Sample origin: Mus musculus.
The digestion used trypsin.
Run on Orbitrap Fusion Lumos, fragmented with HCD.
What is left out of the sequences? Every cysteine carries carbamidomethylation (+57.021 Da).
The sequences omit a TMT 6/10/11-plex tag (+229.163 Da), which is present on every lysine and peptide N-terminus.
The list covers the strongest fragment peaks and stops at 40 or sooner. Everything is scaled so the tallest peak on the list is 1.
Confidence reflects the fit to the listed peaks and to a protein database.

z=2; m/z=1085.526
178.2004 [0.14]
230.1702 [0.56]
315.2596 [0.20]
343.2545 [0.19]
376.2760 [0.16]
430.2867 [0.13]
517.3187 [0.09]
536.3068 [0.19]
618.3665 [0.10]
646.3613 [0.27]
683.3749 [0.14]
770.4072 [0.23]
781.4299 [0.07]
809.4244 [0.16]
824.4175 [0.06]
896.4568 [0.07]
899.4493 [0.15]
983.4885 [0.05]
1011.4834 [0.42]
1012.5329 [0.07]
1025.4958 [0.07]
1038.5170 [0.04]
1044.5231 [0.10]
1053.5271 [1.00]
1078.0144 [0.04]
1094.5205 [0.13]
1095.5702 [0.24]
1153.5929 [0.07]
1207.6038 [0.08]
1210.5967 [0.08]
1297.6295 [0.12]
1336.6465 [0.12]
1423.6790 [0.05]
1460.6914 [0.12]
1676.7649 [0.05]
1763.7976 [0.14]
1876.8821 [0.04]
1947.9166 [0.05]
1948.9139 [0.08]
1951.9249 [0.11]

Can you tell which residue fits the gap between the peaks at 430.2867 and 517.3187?
Gap: 87.0320 | Match: serine (S) | Residue mass: 87.0320

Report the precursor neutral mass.
It comes to 2169.037 Da, via (m/z − 1.00728) × 2.

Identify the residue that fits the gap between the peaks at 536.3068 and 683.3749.
A residue mass of 147.0684, that of phenylalanine (F), matches the observed gap of 147.0681.

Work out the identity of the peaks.
376.2760 [y1 +K], 536.3068 [y2 +C], 683.3749 [y3 +F], 770.4072 [y4 +S], 899.4493 [y5 +E], 1012.5329 [y6 +I], 343.2545 [b1 +I], 430.2867 [b2 +S], 517.3187 [b3 +S], 646.3613 [b4 +E], 809.4244 [b5 +Y], 896.4568 [b6 +S], 1011.4834 [b7 +D], 1095.5702 [y7-CH4SO], 1210.5967 [y8-CH4SO], 1297.6295 [y9-CH4SO], 1460.6914 [y10-CH4SO], 1676.7649 [y12-CH4SO], 1763.7976 [y13-CH4SO], 1094.5205 [b8-CH4SO], 1207.6038 [b9-CH4SO], 1336.6465 [b10-CH4SO], 1423.6790 [b11-CH4SO], 315.2596 [a1], 618.3665 [a4], 781.4299 [a5], 983.4885 [a7], 1053.5271 [precursor-CH4SO^2+], 230.1702 [whole tag]

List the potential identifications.
ISSEYSDM(+15.99)IESFCK (99%)

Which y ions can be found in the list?
y1, y2, y3, y4, y5 and y6.

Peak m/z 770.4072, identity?
The signal at m/z 770.4072 corresponds to y4, namely the last 4 residues (SFCK), charge 1+.

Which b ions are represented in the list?
b1, b2, b3, b4, b5, b6 and b7.

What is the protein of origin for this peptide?
UDP-glucuronosyltransferase (Ugt2b1, Q8R084), residues 116 to 129.